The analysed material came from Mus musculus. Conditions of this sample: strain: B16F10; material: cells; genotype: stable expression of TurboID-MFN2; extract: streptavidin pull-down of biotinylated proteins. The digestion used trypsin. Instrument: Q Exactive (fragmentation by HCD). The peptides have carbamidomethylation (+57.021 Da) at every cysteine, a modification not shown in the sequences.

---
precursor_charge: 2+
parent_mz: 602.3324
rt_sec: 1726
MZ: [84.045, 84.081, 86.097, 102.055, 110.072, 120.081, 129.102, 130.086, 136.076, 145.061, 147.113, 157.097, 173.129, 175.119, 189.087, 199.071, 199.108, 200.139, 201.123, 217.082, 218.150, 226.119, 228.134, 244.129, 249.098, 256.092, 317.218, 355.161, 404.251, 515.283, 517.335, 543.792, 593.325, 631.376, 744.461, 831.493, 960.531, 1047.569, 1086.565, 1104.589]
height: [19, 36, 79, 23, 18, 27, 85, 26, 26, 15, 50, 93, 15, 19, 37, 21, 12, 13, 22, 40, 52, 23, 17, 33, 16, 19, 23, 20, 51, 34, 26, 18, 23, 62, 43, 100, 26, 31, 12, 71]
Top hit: VGSESLNLSVAK, probability 99%
Mods: none | Molecular formula: C51H90N14O19 | Calculated monoisotopic mass: 1202.6507 Da | Bond coverage: 11 of 11 | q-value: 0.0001 | Protein match: DNA-directed RNA polymerase I subunit RPA49 (Polr1e, Q8K202) | Taxon: Mus musculus | Neutral mass: 1202.650 Da
Annotation: [(84.05, "E-H2O immonium"), (84.08, "K-NH3 immonium"), (86.10, "L/I immonium"), (102.06, "E immonium"), (129.10, "a2"), (130.09, "y1-NH3"), (145.06, "int. GS"), (147.11, "y1"), (157.10, "b2"), (189.09, "int. SE-CO"), (199.07, "int. SE-H2O"), (200.14, "y2-H2O"), (201.12, "y2-NH3"), (217.08, "int. SE"), (218.15, "y2"), (226.12, "b3-H2O"), (228.13, "int. LN"), (244.13, "b3"), (317.22, "y3"), (355.16, "b4-H2O"), (404.25, "y4"), (515.28, "y10-H2O²⁺"), (517.34, "y5"), (543.79, "y11-H2O²⁺"), (593.33, "prec-H2O²⁺"), (631.38, "y6"), (744.46, "y7"), (831.49, "y8"), (960.53, "y9"), (1047.57, "y10"), (1104.59, "y11")]